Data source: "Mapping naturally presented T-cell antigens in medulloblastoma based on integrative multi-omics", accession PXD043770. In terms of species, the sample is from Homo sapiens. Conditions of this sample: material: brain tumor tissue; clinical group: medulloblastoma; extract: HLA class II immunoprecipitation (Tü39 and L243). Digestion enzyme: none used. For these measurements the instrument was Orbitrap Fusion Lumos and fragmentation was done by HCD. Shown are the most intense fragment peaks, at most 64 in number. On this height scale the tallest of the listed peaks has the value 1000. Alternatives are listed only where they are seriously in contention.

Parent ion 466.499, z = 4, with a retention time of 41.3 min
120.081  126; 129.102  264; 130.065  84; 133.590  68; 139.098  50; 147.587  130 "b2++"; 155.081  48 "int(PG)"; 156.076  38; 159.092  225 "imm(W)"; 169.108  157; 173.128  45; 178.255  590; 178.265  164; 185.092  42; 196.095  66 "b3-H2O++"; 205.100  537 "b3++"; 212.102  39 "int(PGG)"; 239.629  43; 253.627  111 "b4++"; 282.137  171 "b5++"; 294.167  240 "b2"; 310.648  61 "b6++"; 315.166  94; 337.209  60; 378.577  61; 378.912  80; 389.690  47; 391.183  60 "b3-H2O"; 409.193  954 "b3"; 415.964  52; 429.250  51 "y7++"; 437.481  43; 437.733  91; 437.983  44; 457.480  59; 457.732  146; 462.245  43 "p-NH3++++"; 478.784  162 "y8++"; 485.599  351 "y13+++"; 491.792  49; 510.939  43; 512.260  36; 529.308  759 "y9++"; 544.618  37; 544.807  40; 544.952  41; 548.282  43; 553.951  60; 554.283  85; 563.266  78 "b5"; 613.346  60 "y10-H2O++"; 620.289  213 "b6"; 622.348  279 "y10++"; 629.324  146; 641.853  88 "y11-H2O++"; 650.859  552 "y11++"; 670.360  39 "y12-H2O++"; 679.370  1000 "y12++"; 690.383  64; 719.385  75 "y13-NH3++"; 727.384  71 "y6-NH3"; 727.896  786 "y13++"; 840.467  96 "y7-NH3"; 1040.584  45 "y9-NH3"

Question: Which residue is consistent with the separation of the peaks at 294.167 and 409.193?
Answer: The match is aspartate (D): gap 115.026, residue mass 115.027.

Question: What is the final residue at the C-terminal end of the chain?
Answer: G = glycine.

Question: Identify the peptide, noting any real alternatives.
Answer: {"RHDPGGWTVIQRRLDG": "almost certain, 99%"}

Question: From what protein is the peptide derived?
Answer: Angiopoietin-related protein 2 (ANGPTL2, Q9UKU9), residues 310 to 325.